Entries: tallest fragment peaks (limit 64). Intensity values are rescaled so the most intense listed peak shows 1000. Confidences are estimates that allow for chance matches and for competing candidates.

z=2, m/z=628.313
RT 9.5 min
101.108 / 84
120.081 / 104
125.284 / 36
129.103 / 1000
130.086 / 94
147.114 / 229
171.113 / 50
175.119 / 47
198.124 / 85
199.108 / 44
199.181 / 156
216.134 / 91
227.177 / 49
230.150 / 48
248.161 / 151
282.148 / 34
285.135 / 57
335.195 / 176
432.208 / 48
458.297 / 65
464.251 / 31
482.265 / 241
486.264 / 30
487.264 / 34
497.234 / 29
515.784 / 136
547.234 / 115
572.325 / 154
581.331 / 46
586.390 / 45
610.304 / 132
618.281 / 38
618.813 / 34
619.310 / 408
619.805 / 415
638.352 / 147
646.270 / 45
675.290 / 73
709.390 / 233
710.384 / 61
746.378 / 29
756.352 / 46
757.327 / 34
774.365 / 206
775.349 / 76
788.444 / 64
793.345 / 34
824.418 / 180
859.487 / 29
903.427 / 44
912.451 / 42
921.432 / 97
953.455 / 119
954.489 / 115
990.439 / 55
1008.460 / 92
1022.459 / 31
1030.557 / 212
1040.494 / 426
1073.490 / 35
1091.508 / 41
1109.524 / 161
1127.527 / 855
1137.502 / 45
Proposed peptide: KSSEDAGVFSTK
Confidence in the match: confident
Mods: none
Explained intensity: 77%
Backbone bonds with an ion: 11 of 11
Precursor neutral mass: 1254.611 Da
Interpreted peaks:
  129.103 y1-H2O
  1127.527 y11
  1040.494 y10
  619.805 p-NH3^2
  619.310 p-H2O^2
  482.265 y4
  709.390 y7
  147.114 y1
  774.365 b8
  824.418 y8
  335.195 y3
  1109.524 b11
  248.161 y2
  638.352 y6
  953.455 y9
  547.234 b5
  120.081 imm. F
  921.432 b9
  130.086 y1-NH3
  1008.460 b10
  216.134 b2
  198.124 b2-H2O
  101.108 a1
  675.290 b7
  990.439 b10-H2O
  230.150 y2-H2O
  432.208 b4
  756.352 b8-H2O
  581.331 y5
  903.427 b9-H2O
  199.108 b2-NH3
  1091.508 b11-H2O
  618.281 b6
  757.327 b8-NH3
  464.251 y4-H2O
Probably co-isolated: ILGNASDKPLTK (2+, m/z 628.87): b2 227.177, y4 458.297, y5 586.390, y8 859.487, y10 1030.557

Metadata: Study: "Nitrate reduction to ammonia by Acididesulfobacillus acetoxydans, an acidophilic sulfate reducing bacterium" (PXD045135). Derived from Acididesulfobacillus acetoxydans. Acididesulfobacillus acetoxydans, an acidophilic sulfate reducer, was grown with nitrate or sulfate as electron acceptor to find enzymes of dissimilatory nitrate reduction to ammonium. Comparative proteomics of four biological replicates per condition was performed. Conditions of this sample: strain: DSM 29876; material: cells; medium: anoxic basal medium with glycerol and yeast extract; time: mid-exponential phase; treatment: nitrate as electron acceptor (20 mM nitrate). Digestion enzyme: trypsin. The measurements used Orbitrap Exploris 480 as the mass spectrometer and HCD for fragmentation.